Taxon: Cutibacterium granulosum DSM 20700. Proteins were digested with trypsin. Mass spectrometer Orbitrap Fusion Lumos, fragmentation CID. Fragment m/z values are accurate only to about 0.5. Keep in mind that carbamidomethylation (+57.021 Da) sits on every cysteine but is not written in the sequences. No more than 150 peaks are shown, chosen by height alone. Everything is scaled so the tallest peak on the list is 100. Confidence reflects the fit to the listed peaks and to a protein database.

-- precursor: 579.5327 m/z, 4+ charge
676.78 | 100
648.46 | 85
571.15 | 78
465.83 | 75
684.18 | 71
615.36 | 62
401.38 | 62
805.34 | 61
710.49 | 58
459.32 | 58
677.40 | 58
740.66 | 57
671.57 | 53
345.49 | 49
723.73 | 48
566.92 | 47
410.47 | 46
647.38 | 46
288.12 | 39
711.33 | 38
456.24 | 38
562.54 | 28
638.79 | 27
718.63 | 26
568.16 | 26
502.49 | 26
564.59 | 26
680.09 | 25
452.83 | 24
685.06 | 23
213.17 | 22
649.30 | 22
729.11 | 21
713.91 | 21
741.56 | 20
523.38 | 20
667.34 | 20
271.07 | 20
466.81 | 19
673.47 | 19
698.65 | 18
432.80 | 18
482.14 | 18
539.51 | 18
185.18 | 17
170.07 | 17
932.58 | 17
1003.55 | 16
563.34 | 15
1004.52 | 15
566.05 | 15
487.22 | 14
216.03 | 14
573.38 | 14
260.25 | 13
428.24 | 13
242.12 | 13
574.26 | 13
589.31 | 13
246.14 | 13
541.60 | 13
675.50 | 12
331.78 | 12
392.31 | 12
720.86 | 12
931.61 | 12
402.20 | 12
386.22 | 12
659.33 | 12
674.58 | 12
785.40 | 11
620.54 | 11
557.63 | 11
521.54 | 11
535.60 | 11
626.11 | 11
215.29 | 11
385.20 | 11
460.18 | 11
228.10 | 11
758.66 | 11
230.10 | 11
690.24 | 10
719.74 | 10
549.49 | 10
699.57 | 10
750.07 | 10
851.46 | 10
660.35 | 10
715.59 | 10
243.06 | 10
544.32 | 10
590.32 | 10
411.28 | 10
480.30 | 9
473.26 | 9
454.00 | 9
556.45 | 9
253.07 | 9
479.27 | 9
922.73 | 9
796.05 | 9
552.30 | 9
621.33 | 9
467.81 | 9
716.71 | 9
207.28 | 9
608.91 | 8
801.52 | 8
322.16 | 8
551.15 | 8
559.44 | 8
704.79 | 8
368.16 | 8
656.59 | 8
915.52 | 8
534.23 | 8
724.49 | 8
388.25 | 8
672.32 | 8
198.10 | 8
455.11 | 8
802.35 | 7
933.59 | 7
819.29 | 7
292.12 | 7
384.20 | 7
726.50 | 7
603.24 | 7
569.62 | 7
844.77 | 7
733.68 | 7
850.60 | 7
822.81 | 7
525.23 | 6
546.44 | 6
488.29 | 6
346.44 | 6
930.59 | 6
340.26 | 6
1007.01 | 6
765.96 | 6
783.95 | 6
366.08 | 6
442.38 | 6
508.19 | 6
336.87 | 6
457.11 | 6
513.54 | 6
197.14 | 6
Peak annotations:
401.38 y3
801.52 y6
930.59 y7
465.83 y7^2+
566.92 y9^2+
648.46 y10^2+
684.18 y11^2+
740.66 y12^2+
805.34 y13^2+
615.36 y15^3+
710.49 y18^3+
473.26 b4
819.29 b7-17
288.12 y2 or b2
456.24 y11^3+ or b4-17
676.78 y17^3+ or b17^3+
First choice: WTNAPHELAYSDEERDLLR, probability 99%
Modifications: none
Chemical formula: C101H151N29O34
Calculated mass: 2314.0978 Da
Error: +1.7 ppm
Intensity explained: 28%
Cleavages seen: 10 of 18
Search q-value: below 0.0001
Species: Cutibacterium granulosum